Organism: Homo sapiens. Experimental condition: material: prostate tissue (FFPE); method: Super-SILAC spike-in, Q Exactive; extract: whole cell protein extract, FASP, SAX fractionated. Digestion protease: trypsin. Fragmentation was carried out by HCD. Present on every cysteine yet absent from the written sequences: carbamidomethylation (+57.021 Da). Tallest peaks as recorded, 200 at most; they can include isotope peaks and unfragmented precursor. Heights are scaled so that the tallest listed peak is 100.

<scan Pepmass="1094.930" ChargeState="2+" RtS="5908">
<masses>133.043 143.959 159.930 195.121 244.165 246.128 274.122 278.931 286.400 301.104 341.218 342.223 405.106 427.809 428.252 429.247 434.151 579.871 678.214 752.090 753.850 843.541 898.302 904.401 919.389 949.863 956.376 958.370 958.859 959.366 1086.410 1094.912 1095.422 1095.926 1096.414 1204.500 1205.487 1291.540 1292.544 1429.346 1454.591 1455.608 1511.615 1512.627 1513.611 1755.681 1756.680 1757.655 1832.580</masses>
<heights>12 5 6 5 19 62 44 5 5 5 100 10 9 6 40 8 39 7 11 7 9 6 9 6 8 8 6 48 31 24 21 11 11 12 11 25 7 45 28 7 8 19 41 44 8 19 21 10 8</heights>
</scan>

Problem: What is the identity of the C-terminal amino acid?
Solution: K = lysine.

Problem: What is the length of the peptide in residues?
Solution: Residues: 19.

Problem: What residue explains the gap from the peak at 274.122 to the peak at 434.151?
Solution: The gap equals 160.029 and corresponds to cysteine (C) with carbamidomethylation, which has a residue mass of 160.031.

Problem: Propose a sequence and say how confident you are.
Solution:
#1 CICN(+0.98)EGYSGEDCSEVSPPK: 99%

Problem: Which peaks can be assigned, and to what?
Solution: 341.218 y3; 246.128 a2; 958.370 y17 2+; 1291.540 y12; 274.122 b2; 1512.627 y14 13C; 1511.615 y14; 428.252 y4; 434.151 b3; 1292.544 y12 13C; 1204.500 y11; 1086.410 precursor-NH3 2+; 1756.680 y16 13C; 244.165 y2; 1755.681 y16; 133.043 a1; 678.214 b5; 342.223 y3 13C; 405.106 int CN(+0.98)E; 898.302 b7; 1454.591 y13; 949.863 y17-NH3 2+

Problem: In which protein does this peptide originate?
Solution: Tenascin (TNC, P24821), residues 609 to 627.

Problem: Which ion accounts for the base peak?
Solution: The peak at m/z 341.218 belongs to y3, i.e. the last 3 residues (PPK), charge 1+.